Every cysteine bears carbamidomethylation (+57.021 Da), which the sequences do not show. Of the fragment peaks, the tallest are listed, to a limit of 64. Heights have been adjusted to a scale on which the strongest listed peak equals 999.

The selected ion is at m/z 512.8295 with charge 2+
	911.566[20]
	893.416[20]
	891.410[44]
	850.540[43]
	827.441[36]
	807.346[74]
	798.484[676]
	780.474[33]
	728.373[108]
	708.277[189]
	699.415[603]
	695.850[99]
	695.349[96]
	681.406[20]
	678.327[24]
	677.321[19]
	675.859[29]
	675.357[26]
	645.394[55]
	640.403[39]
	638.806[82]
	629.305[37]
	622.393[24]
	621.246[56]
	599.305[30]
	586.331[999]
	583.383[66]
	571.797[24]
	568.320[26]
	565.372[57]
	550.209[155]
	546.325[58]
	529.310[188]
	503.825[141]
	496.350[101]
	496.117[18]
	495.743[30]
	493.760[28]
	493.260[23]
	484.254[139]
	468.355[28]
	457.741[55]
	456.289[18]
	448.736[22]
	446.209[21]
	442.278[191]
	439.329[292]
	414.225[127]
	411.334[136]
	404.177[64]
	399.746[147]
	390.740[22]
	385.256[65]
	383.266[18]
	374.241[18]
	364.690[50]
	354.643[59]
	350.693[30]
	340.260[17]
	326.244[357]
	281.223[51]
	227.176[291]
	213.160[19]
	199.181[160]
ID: ILVLGSGPIR
Assignment confidence: 0.99
Modified residues: none; Molecular formula: C47H85N13O12; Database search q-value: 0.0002; Source protein: Carbamoyl phosphate synthase large chain (carB, P63739); Protein positions: 554-563; Organism: Staphylococcus aureus; Observed mass: 1023.644 Da; Order not shown by the fragments: P8-I9
Fragment ions:
y3	385.256
y4	442.278
y5	529.310
y6	586.331
y7	699.415
y8	798.484
y8(2+)	399.746
y9	911.566
y9(2+)	456.289
b2	227.176
b3	326.244
b4	439.329
b5	496.350
b6	583.383
b7	640.403
b9	850.540
y6-H2O	568.320
y7-H2O	681.406
y8-H2O	780.474
y8-H2O(2+)	390.740
b6-H2O	565.372
b7-H2O	622.393
a2	199.181
a4	411.334
a5	468.355
parent-H2O(2+)	503.825
LV internal	213.160
LVLG internal	383.266

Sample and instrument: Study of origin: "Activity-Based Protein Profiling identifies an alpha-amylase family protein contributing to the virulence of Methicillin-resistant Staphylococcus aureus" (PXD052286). The biological material was derived from Staphylococcus aureus. enzyme=trypsin. For these measurements the instrument was LTQ Orbitrap and fragmentation was done by CID.